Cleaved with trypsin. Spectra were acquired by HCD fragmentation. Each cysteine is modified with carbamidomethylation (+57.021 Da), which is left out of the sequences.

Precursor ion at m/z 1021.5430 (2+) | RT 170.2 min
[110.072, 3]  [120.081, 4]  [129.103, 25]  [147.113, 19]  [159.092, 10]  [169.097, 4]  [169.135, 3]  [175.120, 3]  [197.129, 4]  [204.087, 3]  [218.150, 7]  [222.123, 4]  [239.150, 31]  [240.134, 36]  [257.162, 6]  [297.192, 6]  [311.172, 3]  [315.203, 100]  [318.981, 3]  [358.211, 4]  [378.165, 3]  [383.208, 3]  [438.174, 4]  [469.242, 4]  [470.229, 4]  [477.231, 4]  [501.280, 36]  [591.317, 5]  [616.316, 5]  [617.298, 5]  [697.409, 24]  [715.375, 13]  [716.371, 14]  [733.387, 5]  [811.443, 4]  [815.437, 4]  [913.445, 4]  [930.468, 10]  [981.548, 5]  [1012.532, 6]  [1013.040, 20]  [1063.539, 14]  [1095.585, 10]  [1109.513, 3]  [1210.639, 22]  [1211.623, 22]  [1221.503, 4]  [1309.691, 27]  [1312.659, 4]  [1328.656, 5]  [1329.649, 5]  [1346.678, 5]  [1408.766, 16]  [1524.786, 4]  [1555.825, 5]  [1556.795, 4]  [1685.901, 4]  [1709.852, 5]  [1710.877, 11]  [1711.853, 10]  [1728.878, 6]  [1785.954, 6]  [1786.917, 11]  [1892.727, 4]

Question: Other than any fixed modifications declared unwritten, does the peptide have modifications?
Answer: None to report.

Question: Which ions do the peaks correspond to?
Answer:
147.11 y1
218.15 y2
315.20 y3
501.28 y4
697.41 y6
811.44 y7
981.55 y9
1095.59 y10
1210.64 y11
1309.69 y12
1408.77 y13
1555.83 y14
257.16 b2
358.21 b3
733.39 b6
616.32 b11++
129.10 y1-H2O
297.19 y3-H2O
239.15 b2-H2O
240.13 b2-NH3
469.24 b4-H2O
470.23 b4-NH3
617.30 b5-NH3
715.38 b6-H2O
716.37 b6-NH3
815.44 b7-NH3
930.47 b8-NH3
1328.66 b12-NH3
1524.79 b14-NH3
1709.85 b15-H2O
1710.88 b15-NH3
1012.53 precursor-H2O++
1013.04 precursor-NH3++
169.10 int PA
169.14 int PV-CO
197.13 int PV
311.17 int NPV
378.17 int TEF
383.21 int PVW
120.08 imm. F
159.09 imm. W
1329.65 b12-NH3 13C

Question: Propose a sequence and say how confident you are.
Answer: QKTEFVVDNGLNPVWPAK [confident, 99%]

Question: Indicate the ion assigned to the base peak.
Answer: m/z 315.203 is identified as y3, representing the last 3 residues (PAK), charge 1+.

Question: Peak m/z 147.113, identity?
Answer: m/z 147.113 = y1; the last residue (K), charge 1+.

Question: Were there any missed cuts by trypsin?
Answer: The missed-cleavage count is 1, with no cut after K2.